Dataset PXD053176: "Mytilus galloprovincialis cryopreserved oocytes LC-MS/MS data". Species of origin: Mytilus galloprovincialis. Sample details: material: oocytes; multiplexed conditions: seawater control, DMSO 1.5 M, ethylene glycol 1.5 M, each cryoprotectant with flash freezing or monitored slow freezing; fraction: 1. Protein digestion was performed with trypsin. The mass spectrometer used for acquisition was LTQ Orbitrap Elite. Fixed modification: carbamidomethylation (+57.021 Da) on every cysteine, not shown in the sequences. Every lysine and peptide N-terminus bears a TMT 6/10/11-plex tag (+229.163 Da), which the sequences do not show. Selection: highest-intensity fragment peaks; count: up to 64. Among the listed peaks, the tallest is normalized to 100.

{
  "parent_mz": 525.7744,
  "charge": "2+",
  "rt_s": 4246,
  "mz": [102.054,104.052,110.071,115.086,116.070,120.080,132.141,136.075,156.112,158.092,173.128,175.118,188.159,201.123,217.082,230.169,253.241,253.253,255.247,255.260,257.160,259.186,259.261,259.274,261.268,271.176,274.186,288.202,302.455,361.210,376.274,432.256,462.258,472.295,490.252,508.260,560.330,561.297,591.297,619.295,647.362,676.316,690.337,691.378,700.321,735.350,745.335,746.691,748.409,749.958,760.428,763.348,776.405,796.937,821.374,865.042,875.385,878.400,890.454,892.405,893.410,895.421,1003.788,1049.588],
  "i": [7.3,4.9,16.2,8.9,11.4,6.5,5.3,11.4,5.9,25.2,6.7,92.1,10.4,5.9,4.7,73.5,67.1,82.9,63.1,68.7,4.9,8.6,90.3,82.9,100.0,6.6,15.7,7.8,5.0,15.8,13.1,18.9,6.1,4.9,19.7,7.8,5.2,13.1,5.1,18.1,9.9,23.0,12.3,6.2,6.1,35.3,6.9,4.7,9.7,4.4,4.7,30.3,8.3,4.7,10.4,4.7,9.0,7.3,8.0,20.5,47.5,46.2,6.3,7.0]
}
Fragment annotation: E immonium = 102.054, M immonium = 104.052, y1-NH3 = 158.092, y1 = 175.118, whole tag = 230.169, y2-NH3 = 271.176, y2 = 288.202, b1 = 361.210, y4 = 432.256, a2 = 462.258, b2 = 490.252, y5 = 561.297, a3 = 591.297, b3 = 619.295, b4 = 676.316, y6 = 690.337, a5 = 735.350, b5-H2O = 745.335, b5 = 763.348
Candidate sequences:
  MEEGSLR (99%)
Modifications: only the fixed ones
Chemical formula: C40[13C]4H76N11[15N]O15S
Mass error: -3.4 ppm
Intensity explained: 31%
Taxon: Mytilus galloprovincialis
Precursor neutral mass: 1049.534 Da